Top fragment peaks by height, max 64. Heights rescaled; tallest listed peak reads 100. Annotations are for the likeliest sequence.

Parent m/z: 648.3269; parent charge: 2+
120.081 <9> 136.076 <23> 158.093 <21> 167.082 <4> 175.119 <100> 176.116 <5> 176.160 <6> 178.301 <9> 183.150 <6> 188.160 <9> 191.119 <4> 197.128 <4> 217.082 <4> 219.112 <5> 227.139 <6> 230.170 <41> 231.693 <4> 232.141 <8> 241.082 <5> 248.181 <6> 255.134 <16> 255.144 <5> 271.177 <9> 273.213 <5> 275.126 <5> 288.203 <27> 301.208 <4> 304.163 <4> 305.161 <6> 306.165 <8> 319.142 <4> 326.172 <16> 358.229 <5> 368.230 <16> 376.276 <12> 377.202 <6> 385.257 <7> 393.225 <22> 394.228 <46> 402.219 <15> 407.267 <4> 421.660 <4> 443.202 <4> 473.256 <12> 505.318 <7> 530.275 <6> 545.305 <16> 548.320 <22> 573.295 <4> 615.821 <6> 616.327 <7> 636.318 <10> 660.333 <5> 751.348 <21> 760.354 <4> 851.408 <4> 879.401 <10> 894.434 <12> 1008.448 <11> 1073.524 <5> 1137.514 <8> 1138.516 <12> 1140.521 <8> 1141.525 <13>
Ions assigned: 175.119 y1 +R; 288.203 y2 +I; 545.305 y4 +QE; 660.333 y5 +D; 894.434 y7 +AY; 402.219 b2 +(+229.16)-GD; 473.256 b3 +A; 636.318 b4 +Y; 751.348 b5 +D; 879.401 b6 +Q; 1008.448 b7 +E; 158.093 y1-NH3; 271.177 y2-NH3; 851.408 a6; 136.076 immonium Y; 230.170 tag ion
Proposed sequence: (+229.16)-GDAYDQEIR
Estimated confidence: very high, 99%
Modifications: a TMT 6/10/11-plex tag on the N-terminus; Calculated mass: 1294.6356 Da; Mass error: +2.8 ppm; Bonds covered: 7 of 8; Protein: Neurofilament medium polypeptide (Nefm, P08553); Termini: one end was not made by the enzyme

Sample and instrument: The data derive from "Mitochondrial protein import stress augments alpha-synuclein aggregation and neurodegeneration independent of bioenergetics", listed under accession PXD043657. The specimen is from Mus musculus. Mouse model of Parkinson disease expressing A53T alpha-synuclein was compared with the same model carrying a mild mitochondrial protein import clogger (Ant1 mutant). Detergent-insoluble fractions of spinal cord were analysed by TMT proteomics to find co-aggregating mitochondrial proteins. Recorded for this sample: material: spinal cord, Triton X-100 insoluble fraction; extract: 0.5% Triton X-100 insoluble fraction. Cleaved with trypsin. Source instrument: Orbitrap Fusion Lumos.